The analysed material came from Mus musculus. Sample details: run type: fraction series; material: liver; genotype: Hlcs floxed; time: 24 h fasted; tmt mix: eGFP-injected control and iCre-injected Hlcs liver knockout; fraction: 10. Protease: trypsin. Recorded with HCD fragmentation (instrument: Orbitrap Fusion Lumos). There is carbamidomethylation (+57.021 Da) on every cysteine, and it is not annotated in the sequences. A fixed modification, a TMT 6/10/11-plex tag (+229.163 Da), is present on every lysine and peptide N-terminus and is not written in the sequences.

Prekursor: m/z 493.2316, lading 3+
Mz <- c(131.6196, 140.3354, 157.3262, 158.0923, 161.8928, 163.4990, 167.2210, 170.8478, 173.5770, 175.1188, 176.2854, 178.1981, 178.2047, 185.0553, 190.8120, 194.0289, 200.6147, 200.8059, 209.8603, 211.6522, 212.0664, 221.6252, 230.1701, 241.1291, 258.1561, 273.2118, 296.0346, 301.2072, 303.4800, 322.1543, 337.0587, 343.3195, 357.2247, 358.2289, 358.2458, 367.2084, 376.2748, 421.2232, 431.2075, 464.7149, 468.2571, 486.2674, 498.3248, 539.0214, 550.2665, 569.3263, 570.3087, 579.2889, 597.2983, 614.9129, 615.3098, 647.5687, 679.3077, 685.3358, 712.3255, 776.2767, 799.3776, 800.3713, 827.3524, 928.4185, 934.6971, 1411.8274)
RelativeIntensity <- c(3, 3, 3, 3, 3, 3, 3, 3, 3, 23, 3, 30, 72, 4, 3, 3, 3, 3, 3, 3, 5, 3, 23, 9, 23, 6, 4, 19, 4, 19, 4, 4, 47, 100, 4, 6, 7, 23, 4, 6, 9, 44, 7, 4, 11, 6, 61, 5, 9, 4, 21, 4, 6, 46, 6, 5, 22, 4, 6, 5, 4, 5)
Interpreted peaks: 175.1188 (y1+ +R), 322.1543 (y2+ +M[Oxidation]), 421.2232 (y3+ +V), 550.2665 (y4+ +E), 679.3077 (y5+ +E), 301.2072 (b1+ +A), 358.2289 (b2+ +G), 570.3087 (b4+ +PD), 685.3358 (b5+ +D), 799.3776 (b6+ +N), 928.4185 (b7+ +E), 158.0923 (y1-NH3+), 258.1561 (y2-CH4SO+), 357.2247 (y3-CH4SO+), 486.2674 (y4-CH4SO+), 615.3098 (y5-CH4SO+), 273.2118 (a1+), 230.1701 (cleaved tag)
Rank 1: AGPDDNEEVM[Oxidation]R
Match confidence: firm
PTMs: oxidation on M10
Elemental formula: C56[13C]4H97N16[15N]O24S
Calculated mass: 1476.6718 Da
Precursor error: +0.8 ppm
Explained intensity: 63%
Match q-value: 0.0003
Protein's organism: Mus musculus
Precursor neutral mass: 1476.673 Da
Order not shown by the fragments: P3-D4